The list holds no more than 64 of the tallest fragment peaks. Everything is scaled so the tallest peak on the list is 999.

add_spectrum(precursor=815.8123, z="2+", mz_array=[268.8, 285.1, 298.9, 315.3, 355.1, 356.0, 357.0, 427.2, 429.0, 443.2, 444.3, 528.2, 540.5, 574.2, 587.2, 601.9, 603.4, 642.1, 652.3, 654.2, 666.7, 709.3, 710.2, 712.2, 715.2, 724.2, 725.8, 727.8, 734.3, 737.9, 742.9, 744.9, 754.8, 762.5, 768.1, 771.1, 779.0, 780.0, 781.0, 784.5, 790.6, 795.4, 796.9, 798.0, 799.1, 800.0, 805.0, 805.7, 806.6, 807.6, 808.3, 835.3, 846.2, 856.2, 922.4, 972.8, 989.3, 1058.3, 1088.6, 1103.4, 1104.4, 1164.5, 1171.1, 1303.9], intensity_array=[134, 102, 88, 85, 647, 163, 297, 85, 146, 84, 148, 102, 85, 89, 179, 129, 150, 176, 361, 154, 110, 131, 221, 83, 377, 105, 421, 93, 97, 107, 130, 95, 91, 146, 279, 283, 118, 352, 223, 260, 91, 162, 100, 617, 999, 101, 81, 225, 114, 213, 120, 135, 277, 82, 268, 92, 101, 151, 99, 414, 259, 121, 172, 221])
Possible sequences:
  EGPPM[Oxidation]GGPGGGM[Oxidation]GGYDY (probable)
Mods: oxidation on M5 and oxidation on M12 | Chemical formula: C68H95N17O26S2 | Theoretical neutral mass: 1629.6076 Da | Error: +1.5 ppm | Share of listed intensity explained: 10% | Protein match: Uncharacterized protein (KP509_05G060200, A0A8T2UM10) | Residues the ladder does not order: E1-M5, P8-M12, G13-Y17
Assigned peaks: b5 at 528.2, y5 at 574.2, b7 at 642.1, y8 or b10-H2O at 835.3, y10 at 989.3, y12 at 1103.4, y12 13C at 1104.4

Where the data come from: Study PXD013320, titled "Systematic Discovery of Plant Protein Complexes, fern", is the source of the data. Sample origin: Ceratopteris richardii. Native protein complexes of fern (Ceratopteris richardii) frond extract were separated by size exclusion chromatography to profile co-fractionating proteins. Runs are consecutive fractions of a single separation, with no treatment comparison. Recorded for this sample: run type: fraction series; material: frond extract; extract: native extract, size exclusion chromatography. Cleaved with trypsin. Acquisition instrument: Orbitrap Fusion. MS2 resolution: low (0.5 m/z tolerance).